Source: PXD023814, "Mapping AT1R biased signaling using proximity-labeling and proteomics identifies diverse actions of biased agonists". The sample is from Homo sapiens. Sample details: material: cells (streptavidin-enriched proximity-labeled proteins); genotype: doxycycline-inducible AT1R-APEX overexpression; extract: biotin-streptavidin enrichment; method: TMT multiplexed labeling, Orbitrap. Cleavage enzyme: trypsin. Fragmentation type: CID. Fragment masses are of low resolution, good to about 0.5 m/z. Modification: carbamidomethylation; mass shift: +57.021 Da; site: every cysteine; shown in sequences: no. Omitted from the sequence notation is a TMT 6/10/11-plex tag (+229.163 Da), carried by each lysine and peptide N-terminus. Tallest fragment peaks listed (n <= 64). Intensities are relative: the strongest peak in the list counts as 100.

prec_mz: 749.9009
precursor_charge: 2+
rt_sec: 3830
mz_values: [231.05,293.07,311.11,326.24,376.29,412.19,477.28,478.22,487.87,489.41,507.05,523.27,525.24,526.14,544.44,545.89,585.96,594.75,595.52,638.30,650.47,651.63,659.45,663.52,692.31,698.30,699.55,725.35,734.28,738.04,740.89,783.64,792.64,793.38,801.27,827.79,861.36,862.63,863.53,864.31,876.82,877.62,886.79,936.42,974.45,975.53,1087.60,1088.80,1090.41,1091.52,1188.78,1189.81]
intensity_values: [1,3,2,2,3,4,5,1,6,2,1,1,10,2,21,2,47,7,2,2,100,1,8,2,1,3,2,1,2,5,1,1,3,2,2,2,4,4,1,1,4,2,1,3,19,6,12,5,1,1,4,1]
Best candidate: EEPIYIITEY (confidence 99%)
Formula: C68[13C]4H108N11[15N]O22
Theoretical neutral mass: 1497.7806 Da
Share of listed intensity explained: 22%
Taxon: Homo sapiens
Residues whose order the peaks leave open: E1-I4, E9-Y10
Assigned peaks:
- 293.07: y2-H2O
- 311.11: y2
- 412.19: y3
- 525.24: y4
- 526.14: y4 13C
- 698.30: b4
- 801.27: y6
- 861.36: b5
- 974.45: b6
- 975.53: b6 13C
- 1087.60: b7
- 1188.78: b8
- 1189.81: b8 13C